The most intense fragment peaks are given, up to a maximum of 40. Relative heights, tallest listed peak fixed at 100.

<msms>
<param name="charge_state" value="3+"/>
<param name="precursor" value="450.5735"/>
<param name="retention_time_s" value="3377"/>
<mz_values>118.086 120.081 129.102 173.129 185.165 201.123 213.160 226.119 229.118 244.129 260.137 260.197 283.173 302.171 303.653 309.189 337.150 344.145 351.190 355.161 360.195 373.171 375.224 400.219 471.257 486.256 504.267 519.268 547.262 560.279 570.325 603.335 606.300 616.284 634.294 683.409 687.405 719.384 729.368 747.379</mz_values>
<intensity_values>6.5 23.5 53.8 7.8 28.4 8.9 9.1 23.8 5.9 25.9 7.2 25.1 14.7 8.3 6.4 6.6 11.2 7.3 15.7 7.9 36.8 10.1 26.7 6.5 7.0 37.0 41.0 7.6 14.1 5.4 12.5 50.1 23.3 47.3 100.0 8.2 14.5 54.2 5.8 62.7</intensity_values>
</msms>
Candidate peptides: {"FDRGASIVEDKL": "very high"}
Elemental formula: C59H96N16O20 | Matched intensity: 73% | Bond coverage: 6 of 11 | Measured neutral mass: 1348.699 Da | Residues whose order the peaks leave open: F1-A5, K11-L12
Marked peaks: y2+ at 260.197, y3+ at 375.224, y4+ at 504.267, y5+ at 603.335, y5++ at 302.171, b5+ at 547.262, b6+ at 634.294, b7+ at 747.379, y4-H2O+ at 486.256, b6-H2O+ at 616.284, b7-H2O+ at 729.368, a5+ at 519.268, a6+ at 606.300, a7+ at 719.384, internal SI-CO at 173.129, internal IV-CO at 185.165, internal SI at 201.123, internal IV at 213.160, internal VE at 229.118, internal DK at 244.129, internal VED at 344.145, internal EDK-H2O at 355.161, internal EDK at 373.171, imm(F) at 120.081

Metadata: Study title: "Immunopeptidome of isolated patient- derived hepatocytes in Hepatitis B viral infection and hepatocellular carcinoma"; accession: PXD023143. Organism of origin: Homo sapiens. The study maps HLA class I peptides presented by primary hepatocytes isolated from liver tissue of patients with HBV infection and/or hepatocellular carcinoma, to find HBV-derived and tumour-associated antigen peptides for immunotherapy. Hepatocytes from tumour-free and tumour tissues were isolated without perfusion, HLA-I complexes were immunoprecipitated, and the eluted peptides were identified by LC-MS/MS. Recorded for this sample: extract: HLA-I bound peptides (immunoprecipitation). The samples were not digested with a protease. Spectra were recorded on Orbitrap Fusion Lumos using HCD fragmentation.